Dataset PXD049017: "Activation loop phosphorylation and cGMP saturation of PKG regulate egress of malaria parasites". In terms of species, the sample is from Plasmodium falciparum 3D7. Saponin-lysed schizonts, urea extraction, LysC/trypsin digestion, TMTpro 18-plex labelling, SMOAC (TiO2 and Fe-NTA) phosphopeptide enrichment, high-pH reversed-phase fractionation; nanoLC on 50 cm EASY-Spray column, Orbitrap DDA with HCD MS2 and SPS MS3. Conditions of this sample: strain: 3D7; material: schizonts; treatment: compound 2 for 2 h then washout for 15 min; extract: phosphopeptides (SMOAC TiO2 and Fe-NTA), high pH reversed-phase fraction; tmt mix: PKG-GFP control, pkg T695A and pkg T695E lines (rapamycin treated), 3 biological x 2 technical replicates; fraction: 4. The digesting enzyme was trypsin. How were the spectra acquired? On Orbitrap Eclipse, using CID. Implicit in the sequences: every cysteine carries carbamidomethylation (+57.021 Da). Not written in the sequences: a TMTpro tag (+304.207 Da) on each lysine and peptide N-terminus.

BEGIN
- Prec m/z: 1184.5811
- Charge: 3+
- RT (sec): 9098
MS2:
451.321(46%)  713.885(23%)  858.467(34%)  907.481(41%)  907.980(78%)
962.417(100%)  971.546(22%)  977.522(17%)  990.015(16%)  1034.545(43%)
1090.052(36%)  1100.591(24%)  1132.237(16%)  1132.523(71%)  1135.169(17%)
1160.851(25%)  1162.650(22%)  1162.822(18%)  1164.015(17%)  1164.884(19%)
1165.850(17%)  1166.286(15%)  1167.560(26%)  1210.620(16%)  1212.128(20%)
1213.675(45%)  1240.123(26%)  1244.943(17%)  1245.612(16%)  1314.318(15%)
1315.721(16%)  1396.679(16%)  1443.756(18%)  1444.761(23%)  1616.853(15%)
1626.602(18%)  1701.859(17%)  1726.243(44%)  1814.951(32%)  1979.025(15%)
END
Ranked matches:
  DNPNILEITEEQIYNSELGIS[Phospho]DDNK (prob. 0.90)
Calculated mass: 3550.7213 Da
Backbone bonds with an ion: 9 of 24
Source protein: ethanolamine-phosphate cytidylyltransferase (PF3D7_1347700, Q8IDM2)
Measured neutral mass: 3550.721 Da
Order taken from the database: D1-I5, T9-E10, E11-E17, G19-I20, S21-N24
Peak identities: {"451.32": "y1", "858.47": "b5", "962.42": "y5", "971.55": "b6", "977.52": "y6-H3PO4", "1034.55": "y7-H3PO4", "1100.59": "b7", "1132.52": "y7", "1213.68": "b8", "1245.61": "y8", "1443.76": "b10", "1444.76": "b10 isotope"}